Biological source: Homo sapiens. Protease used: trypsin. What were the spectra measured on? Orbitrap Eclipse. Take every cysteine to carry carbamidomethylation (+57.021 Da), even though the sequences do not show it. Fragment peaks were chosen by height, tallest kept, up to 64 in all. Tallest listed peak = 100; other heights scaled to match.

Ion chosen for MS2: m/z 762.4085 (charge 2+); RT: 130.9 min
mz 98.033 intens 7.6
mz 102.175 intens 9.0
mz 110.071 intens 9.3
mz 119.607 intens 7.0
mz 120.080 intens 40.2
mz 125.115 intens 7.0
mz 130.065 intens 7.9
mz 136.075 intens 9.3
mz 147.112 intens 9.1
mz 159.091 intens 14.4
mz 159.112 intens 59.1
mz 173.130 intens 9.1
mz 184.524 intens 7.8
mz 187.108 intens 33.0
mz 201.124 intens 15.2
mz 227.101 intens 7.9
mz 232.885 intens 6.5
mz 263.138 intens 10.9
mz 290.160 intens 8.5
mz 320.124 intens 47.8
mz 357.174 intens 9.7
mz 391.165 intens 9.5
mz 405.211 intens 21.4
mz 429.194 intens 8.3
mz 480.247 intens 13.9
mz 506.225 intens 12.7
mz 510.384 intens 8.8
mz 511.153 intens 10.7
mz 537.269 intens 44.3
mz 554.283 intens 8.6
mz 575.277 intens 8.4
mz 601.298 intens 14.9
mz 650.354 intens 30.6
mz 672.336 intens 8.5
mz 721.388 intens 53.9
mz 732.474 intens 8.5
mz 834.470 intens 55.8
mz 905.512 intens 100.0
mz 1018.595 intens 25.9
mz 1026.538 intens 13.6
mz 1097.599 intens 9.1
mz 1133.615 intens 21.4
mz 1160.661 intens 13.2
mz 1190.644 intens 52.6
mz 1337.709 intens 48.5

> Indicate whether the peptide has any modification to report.
No, none to report.

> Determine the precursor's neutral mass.
1522.802 Da, obtained as 2 × (m/z − 1.00728).

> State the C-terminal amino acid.
K, that is, lysine.

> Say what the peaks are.
147.112: y1 +K
480.247: y4 +GEF
537.269: y5 +G
650.354: y6 +I
721.388: y7 +A
834.470: y8 +L
905.512: y9 +A
1018.595: y10 +I
1133.615: y11 +D
1190.644: y12 +G
1337.709: y13 +F
187.108: b2 +SV
506.225: b5 +FGD
405.211: y3-H2O
601.298: b6-H2O
672.336: b7-H2O
159.112: a2
320.124: int(FGD)
391.165: int(GGEF)
120.080: F immonium

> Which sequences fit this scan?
{"SVFGDIALAIGGEFK": "near certain, 99%"}